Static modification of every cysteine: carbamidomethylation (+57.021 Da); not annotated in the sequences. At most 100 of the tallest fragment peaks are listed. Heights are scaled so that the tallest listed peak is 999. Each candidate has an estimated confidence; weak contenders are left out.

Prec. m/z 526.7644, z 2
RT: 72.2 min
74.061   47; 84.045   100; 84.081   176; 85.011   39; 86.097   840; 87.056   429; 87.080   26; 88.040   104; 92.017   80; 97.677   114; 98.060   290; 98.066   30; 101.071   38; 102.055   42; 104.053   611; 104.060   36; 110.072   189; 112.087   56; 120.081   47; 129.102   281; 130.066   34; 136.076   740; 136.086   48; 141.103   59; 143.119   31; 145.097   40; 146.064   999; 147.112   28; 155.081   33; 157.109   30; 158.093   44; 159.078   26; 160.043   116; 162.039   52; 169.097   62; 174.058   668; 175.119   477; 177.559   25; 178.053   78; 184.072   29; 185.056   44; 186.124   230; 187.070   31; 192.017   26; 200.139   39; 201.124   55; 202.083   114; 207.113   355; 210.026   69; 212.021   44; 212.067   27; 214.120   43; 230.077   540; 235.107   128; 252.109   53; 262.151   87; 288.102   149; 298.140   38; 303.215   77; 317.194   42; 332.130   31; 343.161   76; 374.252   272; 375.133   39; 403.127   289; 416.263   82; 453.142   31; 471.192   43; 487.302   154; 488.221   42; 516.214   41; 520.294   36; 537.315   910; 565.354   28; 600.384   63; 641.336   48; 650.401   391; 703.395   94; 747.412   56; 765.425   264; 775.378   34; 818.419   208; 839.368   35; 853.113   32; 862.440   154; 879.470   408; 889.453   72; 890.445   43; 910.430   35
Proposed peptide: (ac)-MNDIYAKR [99%]
Theoretical neutral mass: 1051.5121 Da; Precursor error: +2.1 ppm; Explained intensity: 71%; Bonds covered: 7 of 7; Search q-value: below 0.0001; From protein: Uncharacterized protein (LtaPh_3215351, A0A640KQ23); Location: 1-8; Organism: Leishmania tarentolae
Assigned peaks: 175.119 y1, 303.215 y2, 374.252 y3, 537.315 y4, 650.401 y5, 765.425 y6, 879.470 y7, 174.058 b1, 288.102 b2, 403.127 b3, 516.214 b4, 157.109 y1-H2O, 158.093 y1-NH3, 520.294 y4-NH3, 747.412 y6-H2O, 862.440 y7-NH3, 146.064 a1, 375.133 a3, 488.221 a4, 200.139 int AK, 202.083 int ND-CO, 207.113 int YA-CO, 230.077 int ND, 235.107 int YA, 343.161 int NDI, 84.081 imm(K-NH3), 86.097 imm(L/I), 87.056 imm(N), 88.040 imm(D), 104.053 imm(M), 112.087 imm(R-NH3), 136.076 imm(Y)

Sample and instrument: The study covers Leishmania tarentolae and Trypanosoma cruzi cruzi. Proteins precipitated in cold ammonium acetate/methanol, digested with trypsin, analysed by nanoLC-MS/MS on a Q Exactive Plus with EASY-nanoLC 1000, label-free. For digestion, trypsin was used. The data were collected using HCD fragmentation.